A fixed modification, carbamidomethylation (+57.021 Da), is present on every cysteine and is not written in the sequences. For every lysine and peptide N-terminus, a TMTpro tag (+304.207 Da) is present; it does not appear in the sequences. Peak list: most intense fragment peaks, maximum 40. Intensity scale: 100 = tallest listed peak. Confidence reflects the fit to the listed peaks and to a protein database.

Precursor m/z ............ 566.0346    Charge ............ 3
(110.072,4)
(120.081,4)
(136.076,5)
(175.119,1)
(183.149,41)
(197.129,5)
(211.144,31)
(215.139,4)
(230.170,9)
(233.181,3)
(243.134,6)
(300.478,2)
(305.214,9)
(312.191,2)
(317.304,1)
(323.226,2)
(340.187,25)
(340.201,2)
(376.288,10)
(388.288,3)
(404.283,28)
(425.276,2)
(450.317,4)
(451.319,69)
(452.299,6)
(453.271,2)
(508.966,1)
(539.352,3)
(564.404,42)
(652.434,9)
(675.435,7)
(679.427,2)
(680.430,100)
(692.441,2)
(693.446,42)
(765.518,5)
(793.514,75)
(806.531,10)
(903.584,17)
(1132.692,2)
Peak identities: y_1 (451.319) | y_2 (564.404) | y_3 (693.446) | y_4 (806.531) | y_5 (903.584) | y_5^2+ (452.299) | b_1 (404.283) | b_3 (680.430) | b_4 (793.514) | b_7 (1132.692) | y_3-H2O (675.435) | a_1 (376.288) | a_2 (539.352) | a_3 (652.434) | a_4 (765.518) | LP-CO internal (183.149) | LP internal (211.144) | LE-CO internal (215.139) | LE internal (243.134) | PLE internal (340.187) | LPLE internal (453.271) | immonium Y (136.076) | intact tag (305.214)
Sequence: VYLLPLEIK
P(correct): 99%
Molecular formula: C70[13C]14H140N12[15N]4O19 | Calculated mass: 1695.0832 Da | Precursor error: -0.7 ppm | Intensity explained: 92% | Protein match: Nuclear pore complex protein Nup98-Nup96 (NUP98, A0A9F5MYV7)

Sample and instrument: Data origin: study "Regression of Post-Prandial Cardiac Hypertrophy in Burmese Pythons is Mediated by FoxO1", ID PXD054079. Sample source (organism): Python bivittatus. Experimental condition: material: heart ventricle tissue; mixed: pooled feeding timepoints (TMT multiplex). Enzymatic digestion was performed using trypsin. Analysis was carried out on Q Exactive HF-X. These are deconvoluted peaks, so an ion of higher charge, the precursor included, can appear at its 1+ m/z.